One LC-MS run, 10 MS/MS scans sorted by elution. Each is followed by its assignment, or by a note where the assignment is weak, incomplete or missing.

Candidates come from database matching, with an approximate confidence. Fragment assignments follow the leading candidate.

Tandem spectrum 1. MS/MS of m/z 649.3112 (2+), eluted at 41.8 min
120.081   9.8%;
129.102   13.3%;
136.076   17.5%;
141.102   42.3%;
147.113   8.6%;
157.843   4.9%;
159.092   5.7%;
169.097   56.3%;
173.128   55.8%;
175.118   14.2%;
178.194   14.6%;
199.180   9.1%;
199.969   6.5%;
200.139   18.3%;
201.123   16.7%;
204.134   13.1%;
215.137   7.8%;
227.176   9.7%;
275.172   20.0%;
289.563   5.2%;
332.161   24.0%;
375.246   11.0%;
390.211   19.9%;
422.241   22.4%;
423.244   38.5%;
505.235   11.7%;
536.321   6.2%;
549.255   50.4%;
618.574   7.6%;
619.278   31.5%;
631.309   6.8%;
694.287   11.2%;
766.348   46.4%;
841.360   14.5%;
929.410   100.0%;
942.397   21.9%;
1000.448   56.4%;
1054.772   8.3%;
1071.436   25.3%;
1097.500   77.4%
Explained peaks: 422.241 [y3], 275.172 [y2], 129.102 [y1-H2O], 120.081 [imm(F)], 227.176 [b2], 199.180 [a2], 147.113 [y1], 631.309 [y5-NH3]
Likeliest peptide: IIEM[+15.9949]M[+15.9949]PEFQK [fairly confident, 90%]
Mass error: -1.2 ppm
Neutral mass: 1296.608 Da

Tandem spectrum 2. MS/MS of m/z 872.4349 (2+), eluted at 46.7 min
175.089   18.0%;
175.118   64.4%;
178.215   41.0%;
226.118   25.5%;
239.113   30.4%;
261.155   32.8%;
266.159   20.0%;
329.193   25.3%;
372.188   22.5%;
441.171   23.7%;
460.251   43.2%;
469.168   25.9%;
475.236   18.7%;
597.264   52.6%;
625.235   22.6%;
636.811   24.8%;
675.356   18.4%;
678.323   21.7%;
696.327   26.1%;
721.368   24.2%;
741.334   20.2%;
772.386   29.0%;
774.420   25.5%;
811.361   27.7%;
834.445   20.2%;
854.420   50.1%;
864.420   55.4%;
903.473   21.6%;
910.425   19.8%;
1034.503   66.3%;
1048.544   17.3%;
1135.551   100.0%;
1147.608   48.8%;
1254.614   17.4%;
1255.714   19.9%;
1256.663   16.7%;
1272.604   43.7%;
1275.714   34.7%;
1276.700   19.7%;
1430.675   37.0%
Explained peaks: 597.264 [b5], 1147.608 [y10], 460.251 [y4], 1275.714 [y11], 261.155 [y2], 811.361 [b7], 696.327 [b6], 469.168 [b4], 721.368 [y6], 441.171 [a4], 372.188 [y3-NH3], 678.323 [b12^2], 834.445 [y7], 910.425 [b8], 1048.544 [y9]
Likeliest peptide: DDTHKVDVINFAQNK [confident, 99%]
Mass error: -2.0 ppm
Neutral mass: 1742.855 Da
Looks chimeric with: AMLGTHTMEVTVYHR/2 at m/z 873.43, with 175.118 [y1], 675.356 [y5], 903.473 [y7], 1034.503 [y8], 1135.551 [y9], 1430.675 [y12]

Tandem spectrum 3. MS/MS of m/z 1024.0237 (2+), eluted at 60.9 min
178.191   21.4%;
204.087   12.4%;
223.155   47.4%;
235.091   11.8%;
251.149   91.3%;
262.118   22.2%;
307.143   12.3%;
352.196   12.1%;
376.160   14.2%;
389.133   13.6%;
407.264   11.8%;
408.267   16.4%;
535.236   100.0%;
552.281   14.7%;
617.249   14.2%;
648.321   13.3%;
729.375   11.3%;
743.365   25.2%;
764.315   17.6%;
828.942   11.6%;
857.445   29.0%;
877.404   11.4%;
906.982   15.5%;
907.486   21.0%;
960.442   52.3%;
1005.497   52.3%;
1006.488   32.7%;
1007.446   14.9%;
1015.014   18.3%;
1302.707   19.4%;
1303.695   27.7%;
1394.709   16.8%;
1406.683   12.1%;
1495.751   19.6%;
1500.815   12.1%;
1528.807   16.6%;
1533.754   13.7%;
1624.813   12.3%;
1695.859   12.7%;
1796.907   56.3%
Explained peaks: 251.149 [b2], 1796.907 [y17], 223.155 [a2], 857.445 [b16^2], 907.486 [b17^2 iso1], 1495.751 [y14], 1015.014 [parent-H2O^2], 1394.709 [y13], 1528.807 [b14], 906.982 [b17^2], 552.281 [b5], 1695.859 [y16], 1624.813 [y15], 352.196 [b3], 1500.815 [a14], 235.091 [y2], 828.942 [b15^2], 729.375 [y7]
Likeliest peptide: HLTAETPRPEVSPLQGVSE [confident, 99%]
Mass error: -2.6 ppm
Neutral mass: 2046.033 Da

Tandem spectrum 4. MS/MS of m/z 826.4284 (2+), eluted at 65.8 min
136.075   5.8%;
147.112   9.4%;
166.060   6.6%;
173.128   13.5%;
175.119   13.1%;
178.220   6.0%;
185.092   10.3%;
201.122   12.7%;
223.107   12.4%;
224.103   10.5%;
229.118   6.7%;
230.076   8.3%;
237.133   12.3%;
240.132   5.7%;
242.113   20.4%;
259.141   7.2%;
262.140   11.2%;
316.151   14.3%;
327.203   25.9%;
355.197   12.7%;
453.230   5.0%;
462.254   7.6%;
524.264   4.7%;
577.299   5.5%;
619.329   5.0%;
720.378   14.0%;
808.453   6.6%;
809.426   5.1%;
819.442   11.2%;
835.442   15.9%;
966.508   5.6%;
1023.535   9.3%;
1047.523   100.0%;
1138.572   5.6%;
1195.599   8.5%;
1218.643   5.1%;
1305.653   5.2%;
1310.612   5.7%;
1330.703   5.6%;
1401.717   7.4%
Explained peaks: 316.151 [b3], 173.128 [a2], 201.122 [b2], 262.140 [y2], 147.112 [y1], 462.254 [y4], 136.075 [imm(Y)]
Likeliest peptide: SLDLNKNEYLSLDK [fairly confident, 90%]
Mass error: -2.6 ppm
Neutral mass: 1650.842 Da

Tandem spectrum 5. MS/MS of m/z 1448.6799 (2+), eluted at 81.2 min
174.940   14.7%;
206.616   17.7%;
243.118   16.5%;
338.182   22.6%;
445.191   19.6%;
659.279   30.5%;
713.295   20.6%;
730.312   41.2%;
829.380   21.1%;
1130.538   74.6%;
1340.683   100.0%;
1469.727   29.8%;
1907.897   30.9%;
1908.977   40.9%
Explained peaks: 1340.683 [y12], 1130.538 [y10], 730.312 [b7], 659.279 [b6], 1469.727 [y13], 829.380 [b8], 713.295 [b7-NH3]
Likeliest peptide: DAVNQMAVC[+57.0215]PGNAVEPLPSNSENLQNK [tentative, 60%]; or something unlisted [tentative, 40%]
Neutral mass: 2895.345 Da

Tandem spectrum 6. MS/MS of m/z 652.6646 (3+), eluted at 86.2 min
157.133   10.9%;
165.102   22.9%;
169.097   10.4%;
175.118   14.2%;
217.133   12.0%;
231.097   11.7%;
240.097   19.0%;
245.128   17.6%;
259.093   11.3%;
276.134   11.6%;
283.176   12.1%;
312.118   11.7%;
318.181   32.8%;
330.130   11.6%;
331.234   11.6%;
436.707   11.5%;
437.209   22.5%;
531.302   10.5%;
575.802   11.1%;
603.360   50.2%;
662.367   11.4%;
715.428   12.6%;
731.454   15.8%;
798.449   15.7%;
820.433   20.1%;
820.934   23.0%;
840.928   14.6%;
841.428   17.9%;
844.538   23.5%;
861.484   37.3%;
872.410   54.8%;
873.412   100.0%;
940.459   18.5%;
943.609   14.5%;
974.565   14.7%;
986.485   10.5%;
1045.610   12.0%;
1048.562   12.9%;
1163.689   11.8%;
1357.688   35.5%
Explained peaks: 603.360 [y5], 844.538 [y7], 841.428 [y15^2 iso1], 731.454 [y6], 840.928 [y15^2], 943.609 [y8], 175.118 [y1], 1163.689 [y10], 276.134 [b2], 662.367 [y11^2]
Likeliest peptide: FQDNGAC[+57.0215]GYVLKPAFLR [confident, 99%]
Mass error: -0.2 ppm
Neutral mass: 1954.972 Da

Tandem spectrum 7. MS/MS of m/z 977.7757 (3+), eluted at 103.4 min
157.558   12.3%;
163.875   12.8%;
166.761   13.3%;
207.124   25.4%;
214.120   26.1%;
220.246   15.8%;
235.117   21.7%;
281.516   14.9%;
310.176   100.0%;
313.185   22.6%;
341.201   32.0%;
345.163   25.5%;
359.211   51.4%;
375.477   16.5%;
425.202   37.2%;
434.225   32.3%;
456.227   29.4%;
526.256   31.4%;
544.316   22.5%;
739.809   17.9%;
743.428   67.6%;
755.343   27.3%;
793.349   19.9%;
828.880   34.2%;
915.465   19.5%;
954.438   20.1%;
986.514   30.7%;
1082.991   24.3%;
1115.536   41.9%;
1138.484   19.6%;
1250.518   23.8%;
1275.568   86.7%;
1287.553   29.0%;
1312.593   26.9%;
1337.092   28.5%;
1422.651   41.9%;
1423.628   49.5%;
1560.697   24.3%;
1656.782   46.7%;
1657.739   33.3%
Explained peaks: 310.176 [y2], 1275.568 [b11], 359.211 [b3], 1115.536 [b10], 1422.651 [y12], 425.202 [y3], 828.880 [b14^2], 341.201 [b3-H2O], 526.256 [y4], 456.227 [b4-NH3], 755.343 [b13^2], 214.120 [int VN], 207.124 [int PH-CO], 313.185 [int VNV], 235.117 [int PH], 954.438 [y8], 1138.484 [b20-NH3^2], 915.465 [b8]
Likeliest peptide: KMVNVEDVAEC[+57.0215]PHFSSFADELTDYK [fairly confident, 90%]
Mass error: -1.7 ppm
Neutral mass: 2930.305 Da

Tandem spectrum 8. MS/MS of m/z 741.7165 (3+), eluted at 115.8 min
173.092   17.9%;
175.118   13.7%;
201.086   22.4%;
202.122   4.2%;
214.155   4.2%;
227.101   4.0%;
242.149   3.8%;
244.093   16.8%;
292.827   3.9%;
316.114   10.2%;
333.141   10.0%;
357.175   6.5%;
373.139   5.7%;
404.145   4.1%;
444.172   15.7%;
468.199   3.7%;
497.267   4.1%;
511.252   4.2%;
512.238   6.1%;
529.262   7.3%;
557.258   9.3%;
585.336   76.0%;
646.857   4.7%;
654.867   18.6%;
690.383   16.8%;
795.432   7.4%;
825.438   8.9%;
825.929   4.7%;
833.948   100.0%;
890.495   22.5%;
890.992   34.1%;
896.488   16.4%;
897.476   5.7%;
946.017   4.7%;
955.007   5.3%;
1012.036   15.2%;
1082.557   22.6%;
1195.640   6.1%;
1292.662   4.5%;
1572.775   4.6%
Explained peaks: 833.948 [y14^2], 585.336 [y5], 890.992 [y15^2 iso1], 890.495 [y15^2], 201.086 [b2], 654.867 [y11^2], 173.092 [a2], 244.093 [int DQ], 690.383 [y12^2], 444.172 [b4], 1012.036 [y17^2], 175.118 [y1], 316.114 [b3], 557.258 [b5], 825.438 [y14-NH3^2], 529.262 [a5], 357.175 [int DQL], 946.017 [y16-NH3^2], 214.155 [int QL-CO], 227.101 [int PE], 242.149 [int QL]
Likeliest peptide: AEDQLWTAPELLRDPALER [fairly confident, 90%]
Mass error: -2.5 ppm
Neutral mass: 2222.128 Da

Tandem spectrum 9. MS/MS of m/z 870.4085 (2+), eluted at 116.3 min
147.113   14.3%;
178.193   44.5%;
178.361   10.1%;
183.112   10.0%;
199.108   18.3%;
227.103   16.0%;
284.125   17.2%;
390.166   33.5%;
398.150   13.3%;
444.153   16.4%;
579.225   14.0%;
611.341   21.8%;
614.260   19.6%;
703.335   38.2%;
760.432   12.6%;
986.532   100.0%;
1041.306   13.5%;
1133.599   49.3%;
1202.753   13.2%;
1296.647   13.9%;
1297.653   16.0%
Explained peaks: 986.532 [y8], 1133.599 [y9], 390.166 [int PEY], 614.260 [int PEC[+57.0215]LN], 199.108 [int PE-CO], 284.125 [int GPE], 444.153 [b4], 227.103 [int PE], 1297.653 [y10 iso1], 147.113 [y1], 1296.647 [y10], 760.432 [y6]
Likeliest peptide: C[+57.0215]GPEYFPEC[+57.0215]LNLIK [fairly confident, 90%]
Mass error: -2.0 ppm
Neutral mass: 1738.802 Da

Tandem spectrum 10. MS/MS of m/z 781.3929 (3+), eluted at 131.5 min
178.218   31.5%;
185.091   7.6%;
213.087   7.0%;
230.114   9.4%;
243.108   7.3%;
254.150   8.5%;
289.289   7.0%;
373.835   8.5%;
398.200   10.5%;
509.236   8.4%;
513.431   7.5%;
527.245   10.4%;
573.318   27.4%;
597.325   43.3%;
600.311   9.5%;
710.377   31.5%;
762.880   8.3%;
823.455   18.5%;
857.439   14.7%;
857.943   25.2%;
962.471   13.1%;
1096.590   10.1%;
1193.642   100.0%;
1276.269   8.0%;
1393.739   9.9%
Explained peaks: 1193.642 [y11], 597.325 [y11^2], 710.377 [y6], 573.318 [y5], 823.455 [y7], 527.245 [b5], 1096.590 [y10], 230.114 [int TQ], 509.236 [b5-H2O], 185.091 [int PS]
Likeliest peptide: [-17.0265]-QNSLTQFM[+15.9949]SIPSSVIHPAMVR [fairly confident, 90%]
Mass error: +0.4 ppm
Neutral mass: 2341.157 Da

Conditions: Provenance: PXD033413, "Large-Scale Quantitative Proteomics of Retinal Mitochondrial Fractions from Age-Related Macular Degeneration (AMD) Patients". The sample under study is from Homo sapiens. For digestion, trypsin was used. Data were collected on Orbitrap Fusion Lumos.